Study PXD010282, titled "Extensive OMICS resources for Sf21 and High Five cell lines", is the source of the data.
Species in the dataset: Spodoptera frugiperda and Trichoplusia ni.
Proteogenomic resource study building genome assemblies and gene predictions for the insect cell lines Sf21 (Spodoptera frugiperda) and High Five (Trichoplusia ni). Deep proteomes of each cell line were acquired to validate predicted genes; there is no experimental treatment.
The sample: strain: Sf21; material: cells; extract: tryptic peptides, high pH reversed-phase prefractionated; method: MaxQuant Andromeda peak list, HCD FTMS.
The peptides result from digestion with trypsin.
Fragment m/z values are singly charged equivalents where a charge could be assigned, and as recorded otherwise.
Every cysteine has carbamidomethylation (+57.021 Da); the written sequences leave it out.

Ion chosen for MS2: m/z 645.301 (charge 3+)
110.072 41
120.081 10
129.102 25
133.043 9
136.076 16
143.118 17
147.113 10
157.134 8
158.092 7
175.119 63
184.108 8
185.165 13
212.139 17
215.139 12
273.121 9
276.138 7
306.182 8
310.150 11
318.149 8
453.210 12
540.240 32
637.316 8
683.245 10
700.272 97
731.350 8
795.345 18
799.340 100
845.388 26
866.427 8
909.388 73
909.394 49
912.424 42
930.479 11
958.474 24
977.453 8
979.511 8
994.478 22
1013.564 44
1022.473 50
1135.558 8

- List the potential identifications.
  #1 M[Oxidation]AVHPAGDNLLVCSYDR [strong, 95%]

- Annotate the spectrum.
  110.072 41 immonium H
120.081 10 n/a
129.102 25 n/a
133.043 9 immonium C(cam)
136.076 16 immonium Y
143.118 17 n/a
147.113 10 n/a
157.134 8 n/a
158.092 7 y1-NH3
175.119 63 y1
184.108 8 n/a
185.165 13 n/a
212.139 17 n/a
215.139 12 n/a
273.121 9 y2-NH3
276.138 7 n/a
306.182 8 n/a
310.150 11 n/a
318.149 8 b3
453.210 12 y3
540.240 32 y4
637.316 8 n/a
683.245 10 y5-NH3
700.272 97 y5
731.350 8 y13-H2O^2+
795.345 18 b8
799.340 100 y6
845.388 26 b9-CH4SO
866.427 8 n/a
909.388 73 b9
909.394 49 n/a
912.424 42 y7
930.479 11 n/a
958.474 24 b10-CH4SO
977.453 8 n/a
979.511 8 n/a
994.478 22 a10
1013.564 44 n/a
1022.473 50 b10
1135.558 8 b11

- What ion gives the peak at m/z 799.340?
  Identity of m/z 799.340: y6 - the last 6 residues (VCSYDR), charge 1+.

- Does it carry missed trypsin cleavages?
  Zero missed sites.

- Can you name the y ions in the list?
  y1, y3, y4, y5, y6 and y7.

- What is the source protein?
  Ribosome biogenesis protein BOP1 homolog (LOC118267906, A0A9R0ETG4, Spodoptera frugiperda), residues 703 to 719 (shared; other genes: 1).